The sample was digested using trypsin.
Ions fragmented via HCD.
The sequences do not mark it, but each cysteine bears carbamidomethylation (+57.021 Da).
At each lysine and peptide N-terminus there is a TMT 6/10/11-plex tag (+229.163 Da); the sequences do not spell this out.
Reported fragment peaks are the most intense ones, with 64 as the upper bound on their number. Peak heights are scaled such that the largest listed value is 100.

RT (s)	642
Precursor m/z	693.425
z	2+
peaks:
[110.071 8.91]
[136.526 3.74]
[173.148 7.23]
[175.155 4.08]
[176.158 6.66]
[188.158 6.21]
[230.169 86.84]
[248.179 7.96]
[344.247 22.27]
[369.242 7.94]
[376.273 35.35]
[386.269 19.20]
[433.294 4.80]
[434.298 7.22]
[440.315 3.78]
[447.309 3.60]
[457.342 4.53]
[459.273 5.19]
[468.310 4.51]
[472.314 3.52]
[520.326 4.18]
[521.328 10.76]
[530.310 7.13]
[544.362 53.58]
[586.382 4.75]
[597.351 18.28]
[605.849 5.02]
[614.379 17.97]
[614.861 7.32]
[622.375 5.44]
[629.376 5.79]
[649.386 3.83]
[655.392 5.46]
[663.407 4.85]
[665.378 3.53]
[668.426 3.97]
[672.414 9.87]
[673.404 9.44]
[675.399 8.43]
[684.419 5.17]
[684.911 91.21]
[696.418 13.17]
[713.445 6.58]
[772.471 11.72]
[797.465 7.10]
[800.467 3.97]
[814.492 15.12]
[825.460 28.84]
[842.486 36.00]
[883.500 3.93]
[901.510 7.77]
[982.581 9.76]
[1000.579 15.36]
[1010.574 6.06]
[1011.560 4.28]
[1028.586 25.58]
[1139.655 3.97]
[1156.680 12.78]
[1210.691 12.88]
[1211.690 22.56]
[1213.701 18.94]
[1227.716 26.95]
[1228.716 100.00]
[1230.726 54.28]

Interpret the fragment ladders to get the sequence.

With m/z 693.425 and charge 2+, the precursor has a neutral mass of 1384.835 Da.

Here is the y series, read from the C-terminus and starting from water plus a proton (19.018):
y1 376.273: +357.255 = K(+229.16)
y2 447.309: +71.036 = A
y3 544.362: +97.053 = P
y4 673.404: +129.042 = E
y5 772.471: +99.067 = V
y6 901.510: +129.039 = E
y7 1000.579: +99.069 = V
Mass difference, last y ion to MH+: 385.26 = R with the terminal +229.16

Start at 1.007 (a proton) and follow the b series from the N-terminus:
b1 386.269: +385.262 = R with the terminal +229.16
b3 614.379: +228.110 = tentatively D + L/I, or E + V, or M + P, order unknown
b4 713.445: +99.066 = V
b5 842.486: +129.041 = E
b7 1010.574: +168.088 = tentatively A + P, order unknown
Gap between the last b ion and the whole peptide (MH+, less water): 357.26 = K(+229.16)

It matches RVEVEPAK, which is 1384.844 Da by calculation.

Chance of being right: 99%
Fragment ions: {"prec-NH3++": 684.911, "tag ion": 230.169, "y3": 544.362, "b5": 842.486, "y1": 376.273, "b5-NH3": 825.460, "b1": 386.269, "b3-NH3": 597.351, "b3": 614.379, "y7": 1000.579, "a5": 814.492, "b4-NH3": 696.418, "y5": 772.471, "a7": 982.581, "y4": 673.404, "y6": 901.510, "b4": 713.445, "b7": 1010.574, "y4-H2O": 655.392, "prec-H2O++": 684.419, "a3": 586.382, "a2": 457.342, "b2-NH3": 468.310, "y6-H2O": 883.500, "y2": 447.309}